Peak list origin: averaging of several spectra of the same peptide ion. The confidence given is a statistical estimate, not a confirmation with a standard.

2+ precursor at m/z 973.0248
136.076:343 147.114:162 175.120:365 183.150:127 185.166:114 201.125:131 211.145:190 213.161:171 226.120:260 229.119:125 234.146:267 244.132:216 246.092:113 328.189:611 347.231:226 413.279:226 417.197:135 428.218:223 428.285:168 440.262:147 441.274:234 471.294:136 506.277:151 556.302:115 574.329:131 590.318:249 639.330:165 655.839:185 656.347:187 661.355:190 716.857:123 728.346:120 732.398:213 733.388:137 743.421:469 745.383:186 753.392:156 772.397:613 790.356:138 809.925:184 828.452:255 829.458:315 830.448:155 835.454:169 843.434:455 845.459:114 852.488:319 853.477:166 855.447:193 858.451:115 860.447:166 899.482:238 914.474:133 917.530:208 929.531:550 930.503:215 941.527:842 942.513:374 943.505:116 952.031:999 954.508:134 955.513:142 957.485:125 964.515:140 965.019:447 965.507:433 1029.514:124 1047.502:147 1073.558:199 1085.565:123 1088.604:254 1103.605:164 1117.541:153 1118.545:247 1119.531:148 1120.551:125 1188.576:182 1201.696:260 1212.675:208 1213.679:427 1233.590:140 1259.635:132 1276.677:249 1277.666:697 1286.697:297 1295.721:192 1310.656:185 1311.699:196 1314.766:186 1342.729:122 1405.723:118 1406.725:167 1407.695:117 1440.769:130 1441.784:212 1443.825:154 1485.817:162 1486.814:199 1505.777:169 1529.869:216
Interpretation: [+42.0106]-MNKSQLIDKIAAGADISK
Est. probability: 0.98
Mods: acetylation on the N-terminus; Formula: C83H145N23O28S; Theoretical neutral mass: 1944.0350 Da; Explained intensity: 14%; Bond coverage: 10 of 17; Source protein: DNA-binding protein HU-beta (hupB, P0ACF4); Protein positions: 1-18
Peak annotations:
y1 147.114
y2 234.146
y3 347.231
y6 590.318
y7 661.355
y8 732.398
y11 1088.604
y12 1201.696
y13 1314.766
y15 1529.869
b10 1213.679
y9-NH3 828.452
b14-H2O++ 733.388
p-NH3++ 964.515

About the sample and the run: Source organism: Escherichia coli. Fragmented by HCD.